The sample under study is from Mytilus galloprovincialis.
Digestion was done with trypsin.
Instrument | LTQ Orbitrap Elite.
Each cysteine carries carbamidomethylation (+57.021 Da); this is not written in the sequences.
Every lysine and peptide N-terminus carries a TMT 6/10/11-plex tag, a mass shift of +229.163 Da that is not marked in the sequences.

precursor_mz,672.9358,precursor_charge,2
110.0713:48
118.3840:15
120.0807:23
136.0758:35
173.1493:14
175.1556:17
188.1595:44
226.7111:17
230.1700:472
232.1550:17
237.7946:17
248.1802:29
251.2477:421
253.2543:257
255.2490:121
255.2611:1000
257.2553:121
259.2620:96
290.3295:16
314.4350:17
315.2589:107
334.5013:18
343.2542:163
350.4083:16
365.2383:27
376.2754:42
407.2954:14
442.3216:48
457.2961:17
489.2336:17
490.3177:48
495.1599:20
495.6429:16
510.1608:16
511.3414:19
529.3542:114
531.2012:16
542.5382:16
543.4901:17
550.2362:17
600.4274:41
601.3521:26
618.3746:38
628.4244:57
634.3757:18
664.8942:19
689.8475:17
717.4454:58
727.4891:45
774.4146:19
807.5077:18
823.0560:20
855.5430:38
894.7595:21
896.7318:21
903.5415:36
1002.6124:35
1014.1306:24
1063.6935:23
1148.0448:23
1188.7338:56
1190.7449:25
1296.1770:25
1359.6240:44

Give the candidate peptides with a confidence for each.
LVSVVQNK (very strong)

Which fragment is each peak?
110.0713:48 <?>
118.3840:15 <?>
120.0807:23 <?>
136.0758:35 <?>
173.1493:14 <?>
175.1556:17 <?>
188.1595:44 <?>
226.7111:17 <?>
230.1700:472 <tag ion>
232.1550:17 <?>
237.7946:17 <?>
248.1802:29 <?>
251.2477:421 <?>
253.2543:257 <?>
255.2490:121 <?>
255.2611:1000 <?>
257.2553:121 <?>
259.2620:96 <?>
290.3295:16 <?>
314.4350:17 <?>
315.2589:107 <a1>
334.5013:18 <?>
343.2542:163 <b1>
350.4083:16 <?>
365.2383:27 <?>
376.2754:42 <y1>
407.2954:14 <?>
442.3216:48 <b2>
457.2961:17 <?>
489.2336:17 <?>
490.3177:48 <y2>
495.1599:20 <?>
495.6429:16 <?>
510.1608:16 <?>
511.3414:19 <b3-18>
529.3542:114 <b3>
531.2012:16 <?>
542.5382:16 <?>
543.4901:17 <?>
550.2362:17 <?>
600.4274:41 <a4>
601.3521:26 <y3-17>
618.3746:38 <y3>
628.4244:57 <b4>
634.3757:18 <?>
664.8942:19 <?>
689.8475:17 <?>
717.4454:58 <y4>
727.4891:45 <b5>
774.4146:19 <?>
807.5077:18 <?>
823.0560:20 <?>
855.5430:38 <b6>
894.7595:21 <?>
896.7318:21 <?>
903.5415:36 <y6>
1002.6124:35 <y7>
1014.1306:24 <?>
1063.6935:23 <?>
1148.0448:23 <?>
1188.7338:56 <?>
1190.7449:25 <?>
1296.1770:25 <?>
1359.6240:44 <?>

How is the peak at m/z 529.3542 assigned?
m/z 529.3542 is labelled b3, which refers to the first 3 residues (LVS), charge 1+.

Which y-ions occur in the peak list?
y1, y2, y3, y4, y6 and y7.

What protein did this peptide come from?
Alanine--tRNA ligase (MGAL_10B044432, A0A8B6C9A5), residues 246 to 253.